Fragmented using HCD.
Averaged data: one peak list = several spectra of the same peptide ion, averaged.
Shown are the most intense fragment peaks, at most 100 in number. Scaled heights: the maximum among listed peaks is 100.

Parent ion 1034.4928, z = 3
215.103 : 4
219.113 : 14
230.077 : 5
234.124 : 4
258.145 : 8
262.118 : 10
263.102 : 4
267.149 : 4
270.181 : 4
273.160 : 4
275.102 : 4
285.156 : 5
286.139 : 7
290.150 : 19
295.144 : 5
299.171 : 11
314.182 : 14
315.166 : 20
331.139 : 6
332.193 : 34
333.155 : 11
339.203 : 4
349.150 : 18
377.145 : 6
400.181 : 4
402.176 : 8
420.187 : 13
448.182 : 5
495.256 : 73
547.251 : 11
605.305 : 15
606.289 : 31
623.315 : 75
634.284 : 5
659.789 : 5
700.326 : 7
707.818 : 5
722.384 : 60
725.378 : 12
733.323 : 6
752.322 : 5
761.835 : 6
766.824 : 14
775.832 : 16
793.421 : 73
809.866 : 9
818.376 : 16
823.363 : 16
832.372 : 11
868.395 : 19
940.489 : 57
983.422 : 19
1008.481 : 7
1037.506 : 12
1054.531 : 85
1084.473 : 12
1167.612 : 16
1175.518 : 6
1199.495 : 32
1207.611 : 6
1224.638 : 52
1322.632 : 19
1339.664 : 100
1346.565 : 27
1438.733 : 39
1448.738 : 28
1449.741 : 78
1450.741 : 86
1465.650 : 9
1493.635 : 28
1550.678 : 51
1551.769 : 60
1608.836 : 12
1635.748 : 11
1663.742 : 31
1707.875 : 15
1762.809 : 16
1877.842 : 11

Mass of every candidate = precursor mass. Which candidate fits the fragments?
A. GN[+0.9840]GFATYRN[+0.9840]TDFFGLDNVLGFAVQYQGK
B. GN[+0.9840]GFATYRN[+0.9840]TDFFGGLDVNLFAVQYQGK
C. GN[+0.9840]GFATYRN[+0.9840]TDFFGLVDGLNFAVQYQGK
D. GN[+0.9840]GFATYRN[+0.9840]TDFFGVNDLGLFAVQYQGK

Select C (GN[+0.9840]GFATYRN[+0.9840]TDFFGLVDGLNFAVQYQGK).

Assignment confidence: very high, 99%
Annotated peaks: 1339.664: y12, 1054.531: y9, 623.315: y5, 495.256: y4, 793.421: y7, 722.384: y6, 940.489: y8, 1224.638: y11, 1438.733: y13, 332.193: y3, 1199.495: b11, 606.289: y5-NH3, 1663.742: b15, 1493.635: b13, 1346.565: b12, 315.166: y3-NH3, 983.422: b9, 868.395: b8, 1322.632: y12-NH3, 349.150: a4, 1167.612: y10, 823.363: b15-H2O²⁺, 1762.809: b16, 775.832: b14²⁺, 766.824: b14-H2O²⁺, 314.182: y3-H2O, 219.113: internal-FA, 420.187: a5, 1608.836: y15, 1037.506: y9-NH3, 1084.473: b10, 1635.748: a15, 832.372: b15²⁺, 1877.842: b17, 333.155: internal-NFA, 299.171: internal-AVQ, 262.118: internal-NF, 1465.650: a13, 286.139: internal-DGL, 1207.611: y11-NH3, 377.145: b4, 448.182: b5, 230.077: b3, 295.144: internal-FF, 285.156: internal-GLN, 400.181: internal-DGLN, 234.124: internal-NF-CO, 270.181: internal-GLV, 267.149: internal-FF-CO, 263.102: internal-DF, 215.103: internal-VD